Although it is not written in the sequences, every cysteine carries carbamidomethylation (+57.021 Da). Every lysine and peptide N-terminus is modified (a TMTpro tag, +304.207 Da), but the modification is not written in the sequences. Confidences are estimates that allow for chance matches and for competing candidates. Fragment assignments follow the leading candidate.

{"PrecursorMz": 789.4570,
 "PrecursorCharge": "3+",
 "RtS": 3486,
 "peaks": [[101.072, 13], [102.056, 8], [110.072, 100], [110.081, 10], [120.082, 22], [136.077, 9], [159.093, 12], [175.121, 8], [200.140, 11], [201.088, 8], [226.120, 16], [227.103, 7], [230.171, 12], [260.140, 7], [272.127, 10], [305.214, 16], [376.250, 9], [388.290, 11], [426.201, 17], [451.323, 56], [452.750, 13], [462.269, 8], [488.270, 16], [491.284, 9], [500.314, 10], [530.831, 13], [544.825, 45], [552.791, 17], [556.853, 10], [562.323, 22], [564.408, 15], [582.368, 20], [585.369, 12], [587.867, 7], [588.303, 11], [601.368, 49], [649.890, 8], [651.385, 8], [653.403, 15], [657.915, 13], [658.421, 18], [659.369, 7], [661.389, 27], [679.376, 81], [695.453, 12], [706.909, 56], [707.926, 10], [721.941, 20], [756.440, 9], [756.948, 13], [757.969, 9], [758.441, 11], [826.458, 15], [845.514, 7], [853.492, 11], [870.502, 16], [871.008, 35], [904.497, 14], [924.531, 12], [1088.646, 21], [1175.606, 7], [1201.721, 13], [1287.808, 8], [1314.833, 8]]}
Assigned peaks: [(451.323, "y1 +K"), (582.368, "y2 +M"), (653.403, "y3 +A"), (853.492, "y5 +AE"), (924.531, "y6 +A"), (1088.646, "b8"), (544.825, "b8++"), (1201.721, "b9 +L"), (601.368, "b9++"), (1314.833, "b10 +I"), (657.915, "b10++"), (721.941, "b11++ +Q"), (272.127, "int(AAE)"), (101.072, "imm. Q"), (102.056, "imm. E"), (305.214, "cleaved tag"), (658.421, "b10++ isotope")]
Rank 1: RVAGAVTELIQAAEAMK
Certainty: 90%
Alternative assignments: none
Formula: C91[13C]14H182N24[15N]4O30S
Calculated monoisotopic mass: 2365.3648 Da
Mass error: -6.6 ppm
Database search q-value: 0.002
Protein: Talin-2 (Tln2, Q71LX4)
Taxon: Mus musculus
Measured neutral mass: 2365.349 Da
Stretches of unproven order: R1-E8, A13-E14

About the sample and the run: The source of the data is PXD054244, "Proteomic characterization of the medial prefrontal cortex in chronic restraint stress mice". The sample was prepared from Mus musculus. The sample: material: medial prefrontal cortex. Proteins were cut into peptides with trypsin. Acquisition was done on Orbitrap Fusion Lumos.